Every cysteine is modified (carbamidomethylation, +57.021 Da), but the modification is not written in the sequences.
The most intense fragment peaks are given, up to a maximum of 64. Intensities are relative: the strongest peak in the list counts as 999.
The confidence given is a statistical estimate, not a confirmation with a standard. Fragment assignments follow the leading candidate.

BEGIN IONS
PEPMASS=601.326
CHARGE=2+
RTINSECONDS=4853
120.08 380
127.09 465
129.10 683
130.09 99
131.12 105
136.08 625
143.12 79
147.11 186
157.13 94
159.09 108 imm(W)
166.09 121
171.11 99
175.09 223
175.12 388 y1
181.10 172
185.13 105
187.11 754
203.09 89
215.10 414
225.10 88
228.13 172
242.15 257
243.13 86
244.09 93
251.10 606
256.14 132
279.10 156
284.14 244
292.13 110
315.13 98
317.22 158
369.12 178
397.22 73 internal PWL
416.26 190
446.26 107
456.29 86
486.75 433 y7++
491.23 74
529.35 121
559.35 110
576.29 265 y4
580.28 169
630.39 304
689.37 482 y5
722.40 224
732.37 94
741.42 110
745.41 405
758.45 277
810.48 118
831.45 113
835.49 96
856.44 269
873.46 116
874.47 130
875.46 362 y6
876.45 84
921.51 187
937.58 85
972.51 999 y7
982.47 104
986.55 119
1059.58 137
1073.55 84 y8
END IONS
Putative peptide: KTPWLWNTR
How sure: 0.98
Could also be: nothing close
Modifications: none | Calculated mass: 1200.6404 Da | Intensity explained: 23% | Bonds covered: 6 of 8 | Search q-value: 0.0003 | From protein: Ceramide synthase 6 (CERS6, Q6ZMG9) | Protein positions: 155-163 | Observed mass: 1200.637 Da
Probable co-eluting peptide: DVLQGELEAVK, 2+, precursor 600.83. Ions: y1 (147.11), b2 (215.10), y3 (317.22), y4 (446.26), y5 (559.35), y7 (745.41), y8 (873.46), y9 (986.55)

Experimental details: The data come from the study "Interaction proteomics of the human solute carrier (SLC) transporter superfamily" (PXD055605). Derived from Homo sapiens. Sample conditions: strain: HEK 293 Jump In T-REx; material: cells; genotype: overexpression of strep-HA-tagged SLC15A3; treatment: doxycycline induction; dose: 1 µg/mL doxycycline; time: 24 h induction; medium: high-glucose DMEM with 10% FBS; extract: StrepTactin affinity purification. Proteins were cut into peptides with trypsin. Spectra were recorded on Q Exactive using HCD fragmentation.